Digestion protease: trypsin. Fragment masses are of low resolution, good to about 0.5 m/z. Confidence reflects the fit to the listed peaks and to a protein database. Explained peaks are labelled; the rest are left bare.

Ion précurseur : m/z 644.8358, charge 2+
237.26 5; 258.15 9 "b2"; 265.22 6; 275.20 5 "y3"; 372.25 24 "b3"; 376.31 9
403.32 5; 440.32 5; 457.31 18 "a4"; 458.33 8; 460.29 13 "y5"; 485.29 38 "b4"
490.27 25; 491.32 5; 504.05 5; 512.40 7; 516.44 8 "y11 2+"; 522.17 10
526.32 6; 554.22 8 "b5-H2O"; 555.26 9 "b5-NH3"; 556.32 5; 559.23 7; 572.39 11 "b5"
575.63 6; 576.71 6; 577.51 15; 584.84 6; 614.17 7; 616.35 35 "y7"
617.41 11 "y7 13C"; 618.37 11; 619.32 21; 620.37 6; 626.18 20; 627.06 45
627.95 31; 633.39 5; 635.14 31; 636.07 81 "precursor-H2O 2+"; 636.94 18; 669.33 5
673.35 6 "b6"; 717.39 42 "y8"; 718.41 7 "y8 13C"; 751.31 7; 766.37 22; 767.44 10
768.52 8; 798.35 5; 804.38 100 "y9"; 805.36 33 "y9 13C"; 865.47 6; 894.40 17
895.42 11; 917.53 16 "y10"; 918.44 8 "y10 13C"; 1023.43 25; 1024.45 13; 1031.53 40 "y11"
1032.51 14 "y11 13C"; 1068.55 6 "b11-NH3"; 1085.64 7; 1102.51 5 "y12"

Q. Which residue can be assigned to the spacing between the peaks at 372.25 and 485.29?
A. A gap of 113.04 fits leucine or isoleucine (L/I), residue mass 113.08.

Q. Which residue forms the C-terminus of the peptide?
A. Lysine, i.e. K.

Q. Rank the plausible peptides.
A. WANLSTGVNAAGK [very strong, 99%]